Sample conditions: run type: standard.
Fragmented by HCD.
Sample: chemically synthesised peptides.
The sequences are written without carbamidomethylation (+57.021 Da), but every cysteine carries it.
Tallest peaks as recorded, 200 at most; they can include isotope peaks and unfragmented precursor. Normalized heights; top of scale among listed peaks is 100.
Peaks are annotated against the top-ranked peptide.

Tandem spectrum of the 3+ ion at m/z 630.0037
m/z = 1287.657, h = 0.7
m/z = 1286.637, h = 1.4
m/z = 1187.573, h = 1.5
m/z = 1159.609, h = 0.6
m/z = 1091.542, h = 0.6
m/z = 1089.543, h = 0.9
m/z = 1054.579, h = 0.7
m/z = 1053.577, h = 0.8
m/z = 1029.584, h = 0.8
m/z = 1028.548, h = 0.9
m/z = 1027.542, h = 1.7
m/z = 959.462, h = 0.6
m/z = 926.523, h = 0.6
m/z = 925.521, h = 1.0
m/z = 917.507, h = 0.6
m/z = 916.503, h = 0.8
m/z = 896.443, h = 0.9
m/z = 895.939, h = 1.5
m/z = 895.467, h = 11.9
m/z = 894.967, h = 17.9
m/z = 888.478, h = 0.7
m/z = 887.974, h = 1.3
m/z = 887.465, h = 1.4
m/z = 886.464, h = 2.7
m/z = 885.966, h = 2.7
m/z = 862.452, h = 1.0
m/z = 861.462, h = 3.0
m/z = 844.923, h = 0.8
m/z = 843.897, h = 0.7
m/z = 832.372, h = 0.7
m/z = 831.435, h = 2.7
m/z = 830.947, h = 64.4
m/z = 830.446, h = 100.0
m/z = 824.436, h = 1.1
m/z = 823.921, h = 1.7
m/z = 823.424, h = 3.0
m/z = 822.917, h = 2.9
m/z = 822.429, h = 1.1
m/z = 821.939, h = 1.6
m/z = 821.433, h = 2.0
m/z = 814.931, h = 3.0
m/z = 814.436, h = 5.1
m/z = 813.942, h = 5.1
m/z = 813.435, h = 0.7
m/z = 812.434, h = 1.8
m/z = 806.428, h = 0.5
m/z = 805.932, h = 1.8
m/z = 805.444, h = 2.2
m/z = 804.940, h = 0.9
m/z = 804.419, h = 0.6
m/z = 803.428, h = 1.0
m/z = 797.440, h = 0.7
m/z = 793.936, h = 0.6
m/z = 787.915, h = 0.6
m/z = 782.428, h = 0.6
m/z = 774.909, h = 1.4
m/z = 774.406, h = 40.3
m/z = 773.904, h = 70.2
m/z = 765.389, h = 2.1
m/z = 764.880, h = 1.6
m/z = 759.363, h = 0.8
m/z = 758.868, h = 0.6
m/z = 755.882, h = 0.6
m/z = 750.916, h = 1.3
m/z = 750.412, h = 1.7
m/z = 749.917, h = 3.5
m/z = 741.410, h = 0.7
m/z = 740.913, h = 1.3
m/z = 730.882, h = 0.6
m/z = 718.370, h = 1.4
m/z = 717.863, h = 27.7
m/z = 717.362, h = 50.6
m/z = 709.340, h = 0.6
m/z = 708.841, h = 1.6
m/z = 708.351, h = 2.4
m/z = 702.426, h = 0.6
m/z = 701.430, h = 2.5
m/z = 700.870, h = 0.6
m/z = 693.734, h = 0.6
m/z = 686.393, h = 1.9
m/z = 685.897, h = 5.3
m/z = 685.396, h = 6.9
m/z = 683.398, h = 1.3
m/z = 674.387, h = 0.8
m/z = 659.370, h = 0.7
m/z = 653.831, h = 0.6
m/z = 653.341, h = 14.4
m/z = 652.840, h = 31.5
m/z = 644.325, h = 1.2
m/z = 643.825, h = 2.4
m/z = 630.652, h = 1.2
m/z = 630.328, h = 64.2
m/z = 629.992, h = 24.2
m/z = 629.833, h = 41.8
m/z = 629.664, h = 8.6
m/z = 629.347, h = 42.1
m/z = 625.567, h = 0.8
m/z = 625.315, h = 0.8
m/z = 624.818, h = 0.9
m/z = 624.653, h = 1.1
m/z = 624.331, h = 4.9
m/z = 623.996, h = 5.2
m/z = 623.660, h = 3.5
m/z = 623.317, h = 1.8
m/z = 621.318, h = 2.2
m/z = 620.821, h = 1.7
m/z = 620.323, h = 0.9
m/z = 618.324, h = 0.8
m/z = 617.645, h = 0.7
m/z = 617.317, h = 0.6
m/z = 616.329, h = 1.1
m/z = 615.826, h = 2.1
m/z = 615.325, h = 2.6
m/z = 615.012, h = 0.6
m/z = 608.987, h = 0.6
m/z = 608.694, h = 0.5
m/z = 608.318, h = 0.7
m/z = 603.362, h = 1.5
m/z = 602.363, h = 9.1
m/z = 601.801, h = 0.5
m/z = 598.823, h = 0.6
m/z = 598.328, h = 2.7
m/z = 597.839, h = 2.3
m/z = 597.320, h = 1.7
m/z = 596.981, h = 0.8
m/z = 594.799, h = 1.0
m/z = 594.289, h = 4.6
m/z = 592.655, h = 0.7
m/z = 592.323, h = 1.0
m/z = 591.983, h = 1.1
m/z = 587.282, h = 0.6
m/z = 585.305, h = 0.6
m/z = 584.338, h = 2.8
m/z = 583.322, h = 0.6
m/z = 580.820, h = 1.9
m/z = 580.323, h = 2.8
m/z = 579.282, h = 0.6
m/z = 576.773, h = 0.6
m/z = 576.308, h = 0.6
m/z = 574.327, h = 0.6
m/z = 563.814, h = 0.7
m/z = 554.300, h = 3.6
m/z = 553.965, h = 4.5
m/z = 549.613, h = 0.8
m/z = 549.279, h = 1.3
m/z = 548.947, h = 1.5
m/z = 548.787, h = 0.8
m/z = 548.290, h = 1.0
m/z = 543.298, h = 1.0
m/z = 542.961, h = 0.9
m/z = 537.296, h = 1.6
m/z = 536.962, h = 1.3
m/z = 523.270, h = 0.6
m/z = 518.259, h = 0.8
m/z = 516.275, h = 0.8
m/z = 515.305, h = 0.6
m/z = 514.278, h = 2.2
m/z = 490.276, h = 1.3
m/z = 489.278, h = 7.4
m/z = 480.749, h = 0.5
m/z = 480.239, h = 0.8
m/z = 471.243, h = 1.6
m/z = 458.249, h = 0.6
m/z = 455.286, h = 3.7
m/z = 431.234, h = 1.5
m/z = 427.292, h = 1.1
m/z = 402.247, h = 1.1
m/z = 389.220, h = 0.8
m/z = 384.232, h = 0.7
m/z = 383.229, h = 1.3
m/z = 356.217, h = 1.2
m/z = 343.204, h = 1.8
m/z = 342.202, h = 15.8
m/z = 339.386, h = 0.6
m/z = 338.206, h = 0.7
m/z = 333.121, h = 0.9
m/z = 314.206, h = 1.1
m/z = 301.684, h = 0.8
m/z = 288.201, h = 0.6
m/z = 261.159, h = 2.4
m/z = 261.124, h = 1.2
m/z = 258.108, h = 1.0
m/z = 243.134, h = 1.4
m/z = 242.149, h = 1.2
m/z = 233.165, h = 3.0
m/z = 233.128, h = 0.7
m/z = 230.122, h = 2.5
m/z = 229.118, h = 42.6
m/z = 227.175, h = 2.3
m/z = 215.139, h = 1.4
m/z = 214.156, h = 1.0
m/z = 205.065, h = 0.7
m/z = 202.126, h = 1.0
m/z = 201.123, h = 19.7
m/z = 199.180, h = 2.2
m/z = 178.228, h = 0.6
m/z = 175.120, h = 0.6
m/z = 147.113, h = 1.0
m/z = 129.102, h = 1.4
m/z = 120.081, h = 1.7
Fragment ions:
175.12,y1
288.20,y2
402.25,y3
489.28,y4
602.36,y5
301.68,y5^2+
701.43,y6
861.46,y7
431.23,y7^2+
1091.54,y9
652.84,y11^2+
717.36,y12^2+
773.90,y13^2+
516.28,y13^3+
830.45,y14^2+
553.97,y14^3+
894.97,y15^2+
596.98,y15^3+
229.12,b2
342.20,b3
455.29,b4
1027.54,b9
514.28,b9^2+
1187.57,b10
594.29,b10^2+
1286.64,b11
643.83,b11^2+
384.23,y3-H2O
615.33,y10-H2O^2+
1287.66,y11-NH3
708.35,y12-H2O^2+
765.39,y13-NH3^2+
885.97,y15-H2O^2+
201.12,a2
314.21,a3
427.29,a4
624.00,precursor-H2O^3+
199.18,internal-IL-CO
215.14,internal-EI-CO
227.18,internal-IL
243.13,internal-EI
338.21,internal-EIL-H2O
356.22,internal-EIL
202.13,a2 M+1
230.12,b2 M+1
343.20,b3 M+1
554.30,y14^3+ M+1
603.36,y5 M+1
615.83,y10-H2O^2+ M+1
616.33,y10-H2O^2+ M+2
624.33,precursor-H2O^3+ M+1
644.33,b11^2+ M+1
653.34,y11^2+ M+1
717.86,y12^2+ M+1
718.37,y12^2+ M+2
774.41,y13^2+ M+1
774.91,y13^2+ M+2
830.95,y14^2+ M+1
886.46,y15-H2O^2+ M+1
895.47,y15^2+ M+1
1028.55,b9 M+1
Possible peptides:
1. VEILEGRTECVLSNLR (confidence 99%)
PTMs: only the fixed ones | Chemical formula: C79H138N24O27S | Calculated monoisotopic mass: 1886.9884 Da | Error: +0.5 ppm | Matched intensity: 63% | Cleavages seen: 13 of 15 | Measured neutral mass: 1886.989 Da | Residues whose order the peaks leave open: G6-R7, T8-E9